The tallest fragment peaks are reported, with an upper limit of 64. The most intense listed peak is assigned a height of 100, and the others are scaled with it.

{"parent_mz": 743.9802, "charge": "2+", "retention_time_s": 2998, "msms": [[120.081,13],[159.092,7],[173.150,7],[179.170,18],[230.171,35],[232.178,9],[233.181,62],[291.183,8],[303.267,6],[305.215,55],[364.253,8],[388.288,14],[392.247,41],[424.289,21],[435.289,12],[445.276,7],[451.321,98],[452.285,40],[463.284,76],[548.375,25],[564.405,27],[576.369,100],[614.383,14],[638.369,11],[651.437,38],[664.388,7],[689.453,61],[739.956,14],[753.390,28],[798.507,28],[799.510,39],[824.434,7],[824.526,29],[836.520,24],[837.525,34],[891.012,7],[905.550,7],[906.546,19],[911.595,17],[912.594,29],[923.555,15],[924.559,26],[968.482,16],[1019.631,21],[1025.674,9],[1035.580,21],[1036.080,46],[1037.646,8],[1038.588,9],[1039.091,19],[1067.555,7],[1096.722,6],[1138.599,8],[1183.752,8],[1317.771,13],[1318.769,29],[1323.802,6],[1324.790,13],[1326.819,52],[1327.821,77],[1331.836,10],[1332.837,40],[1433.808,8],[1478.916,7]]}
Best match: (tmtpro)-SAIIFSIK(tmtpro) (confidence 90%)
Calculated mass: 1485.9416 Da
Precursor mass error: +2.9 ppm
Backbone bonds with an ion: 7 of 7
Precursor neutral mass: 1485.946 Da
Stretches of unproven order: none
Peak identities: Imm-F at 120.081, tag ion at 305.215, a1 at 364.253, b1 at 392.247, a2 at 435.289, b2-H2O at 445.276, y1 at 451.321, b2 at 463.284, a3 at 548.375, y2 at 564.405, b3 at 576.369, y3 at 651.437, b4 at 689.453, y4 at 798.507, b5 at 836.520, b6-H2O at 905.550, y5 at 911.595, b6 at 923.555

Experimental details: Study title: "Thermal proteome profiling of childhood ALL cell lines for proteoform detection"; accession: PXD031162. Sample from Homo sapiens. Experimental condition: material: cells; health: childhood B cell precursor acute lymphoblastic leukemia; extract: soluble protein after heat treatment; fraction: 56. Cleaved with trypsin. The instrument was Q Exactive HF, and the fragmentation method was HCD.